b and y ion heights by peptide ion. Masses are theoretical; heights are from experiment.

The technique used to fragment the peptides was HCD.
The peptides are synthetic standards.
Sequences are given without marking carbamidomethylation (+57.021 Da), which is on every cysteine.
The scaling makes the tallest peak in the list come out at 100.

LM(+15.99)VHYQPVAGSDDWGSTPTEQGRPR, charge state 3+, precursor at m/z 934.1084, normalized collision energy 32
175.119  5.0 "y(1)"; 261.127  18.0 "b(2)"; 272.172  10.0 "y(2)"; 307.180  6.0 "y(5)++"; 360.195  6.0 "b(3)"; 470.752  10.0 "y(8)++"; 497.254  15.0 "b(4)"; 521.275  3.0 "y(9)++"; 564.791  2.0 "y(10)++"; 593.302  3.0 "y(11)++"
613.353  6.0 "y(5)"; 660.317  10.0 "b(5)"; 686.342  66.0 "y(12)++"; 743.855  24.0 "y(13)++"; 788.376  16.0 "b(6)"; 801.369  3.0 "y(14)++"; 808.364  2.0 "b(14)++"; 873.396  6.0 "y(16)++"; 908.914  9.0 "y(17)++"; 940.496  7.0 "y(8)"
958.448  5.0 "y(18)++"; 984.497  2.0 "b(8)"; 1006.975  100.0 "y(19)++"; 1041.544  2.0 "y(9)"; 1055.534  2.0 "b(9)"; 1071.004  27.0 "y(20)++"; 1128.576  2.0 "y(10)"; 1152.536  60.0 "y(21)++"; 1185.597  2.0 "y(11)"; 1221.065  19.0 "y(22)++"
1270.599  9.0 "y(23)++"; 1371.676  7.0 "y(12)"; 1429.642  3.0 "b(13)"; 1486.703  2.0 "y(13)"

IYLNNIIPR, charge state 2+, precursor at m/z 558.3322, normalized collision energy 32
175.119  5.0 "y(1)"; 272.172  37.0 "y(2)"; 277.155  42.0 "b(2)"; 385.256  21.0 "y(3)"; 390.239  3.0 "b(3)"; 498.340  11.0 "y(4)"; 612.383  24.0 "y(5)"; 618.325  3.0 "b(5)"; 726.426  64.0 "y(6)"; 839.510  100.0 "y(7)"
1002.573  29.0 "y(8)"

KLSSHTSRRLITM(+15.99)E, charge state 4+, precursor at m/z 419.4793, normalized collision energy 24
148.060  24.2 "y(1)"; 277.158  6.1 "b(5)++"; 460.941  30.3 "b(12)+++"; 478.577  9.1 "y(12)+++"; 509.952  100.0 "b(13)+++"; 516.272  18.2 "y(13)+++"; 561.800  12.1 "y(9)++"

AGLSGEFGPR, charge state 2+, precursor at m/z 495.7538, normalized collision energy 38
129.066  6.0 "b(2)"; 175.119  5.0 "y(1)"; 242.150  6.0 "b(3)"; 272.172  4.0 "y(2)"; 329.193  13.0 "y(3)"; 460.235  1.0 "y(9)++"; 476.262  32.0 "y(4)"; 605.304  7.0 "y(5)"; 662.314  43.0 "b(7)"; 749.358  100.0 "y(7)"
862.442  6.0 "y(8)"; 919.463  8.0 "y(9)"